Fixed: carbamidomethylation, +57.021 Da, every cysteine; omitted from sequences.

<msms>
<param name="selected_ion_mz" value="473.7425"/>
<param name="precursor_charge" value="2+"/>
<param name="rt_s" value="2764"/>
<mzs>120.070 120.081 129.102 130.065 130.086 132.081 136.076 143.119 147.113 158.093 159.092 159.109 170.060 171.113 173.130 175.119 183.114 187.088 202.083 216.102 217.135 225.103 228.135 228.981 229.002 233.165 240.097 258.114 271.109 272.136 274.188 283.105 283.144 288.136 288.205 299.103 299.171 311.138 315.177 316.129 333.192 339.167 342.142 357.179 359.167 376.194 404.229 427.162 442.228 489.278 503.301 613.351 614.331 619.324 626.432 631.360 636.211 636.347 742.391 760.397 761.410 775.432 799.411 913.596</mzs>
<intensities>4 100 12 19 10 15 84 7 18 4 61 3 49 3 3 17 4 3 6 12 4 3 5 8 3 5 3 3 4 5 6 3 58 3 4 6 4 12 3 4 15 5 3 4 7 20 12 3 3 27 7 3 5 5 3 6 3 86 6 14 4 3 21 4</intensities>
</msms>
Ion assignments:
m/z 120.081: imm(F)
m/z 136.076: imm(Y)
m/z 158.093: y1-NH3+
m/z 175.119: y1+
m/z 202.083: internal SN
m/z 272.136: y2-NH3+
m/z 283.144: a2+
m/z 311.138: b2+
m/z 359.167: y3-NH3+
m/z 376.194: y3+
m/z 489.278: y4+
m/z 619.324: y5-NH3+
m/z 636.347: y5+
m/z 799.411: y6+
Interpretation: FYFLSNR
Chance of being right: 99%
Other contenders: none in contention
Calculated monoisotopic mass: 945.4709 Da
Mass error: -0.4 ppm
Bond coverage: 5 of 6
Neutral mass: 945.470 Da
Order taken from the database: S5-N6

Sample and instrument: Experimental condition: organism: Metallosphaera javensis; material: whole cells; treatment: none (host monoculture). Protease used: trypsin. MS2 spectra: HCD, acquired on Orbitrap Exploris 480.